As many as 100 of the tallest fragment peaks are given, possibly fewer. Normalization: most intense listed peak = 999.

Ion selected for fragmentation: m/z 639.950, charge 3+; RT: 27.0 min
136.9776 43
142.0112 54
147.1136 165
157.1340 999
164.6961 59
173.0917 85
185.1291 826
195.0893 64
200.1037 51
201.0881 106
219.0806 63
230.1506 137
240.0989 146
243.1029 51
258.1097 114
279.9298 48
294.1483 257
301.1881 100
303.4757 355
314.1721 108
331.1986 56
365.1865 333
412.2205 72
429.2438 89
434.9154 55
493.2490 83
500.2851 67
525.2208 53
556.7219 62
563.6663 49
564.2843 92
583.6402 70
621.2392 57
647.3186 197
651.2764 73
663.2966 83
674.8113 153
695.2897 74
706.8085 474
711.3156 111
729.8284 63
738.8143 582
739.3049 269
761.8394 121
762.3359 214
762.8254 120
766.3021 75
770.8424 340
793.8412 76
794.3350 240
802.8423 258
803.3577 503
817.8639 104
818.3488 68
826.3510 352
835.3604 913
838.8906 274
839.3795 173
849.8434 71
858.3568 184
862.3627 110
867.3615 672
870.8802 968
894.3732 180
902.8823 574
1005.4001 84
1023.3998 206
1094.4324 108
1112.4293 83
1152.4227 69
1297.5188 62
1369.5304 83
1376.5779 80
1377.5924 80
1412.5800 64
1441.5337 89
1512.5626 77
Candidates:
- LAEQSERYDDM(ox)AQAM(ox)K 0.99
PTMs: oxidation on M11 and oxidation on M15
Formula: C77H124N22O31S2
Monoisotopic mass: 1916.8244 Da
Protein's organism: Drosophila melanogaster
Measured neutral mass: 1916.828 Da
Order not fixed by the main ion series: E6-D9
Marked peaks: 147.11 y1+, 294.15 y2+, 365.19 y3+, 493.25 y4+, 564.28 y5+, 711.32 y6+, 826.35 y7+, 695.29 y11++, 738.81 y12++, 802.84 y13++, 867.36 y14++, 902.88 y15++, 185.13 b2+, 314.17 b3+, 230.15 y2-CH4SO+, 301.19 y3-CH4SO+, 500.29 y5-CH4SO+, 647.32 y6-CH4SO+, 663.30 y11-CH4SO++, 706.81 y12-CH4SO++, 770.84 y13-CH4SO++, 793.84 y13-H2O++, 794.34 y13-NH3++, 835.36 y14-CH4SO++, 858.36 y14-H2O++, 870.88 y15-CH4SO++, 894.37 y15-NH3++, 157.13 a2+, 173.09 int(AE-CO), 200.10 int(AQ), 201.09 int(AE), 219.08 int(M(ox)A), 240.10 int(EQ-H2O), 258.11 int(EQ)

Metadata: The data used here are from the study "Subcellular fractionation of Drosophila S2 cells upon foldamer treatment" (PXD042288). The material is from Drosophila melanogaster. Experimental condition: material: cultured cells; medium: Schneider's Drosophila medium; time: 48 h. Proteins were cut into peptides with trypsin. Run on Q Exactive HF, fragmented with HCD.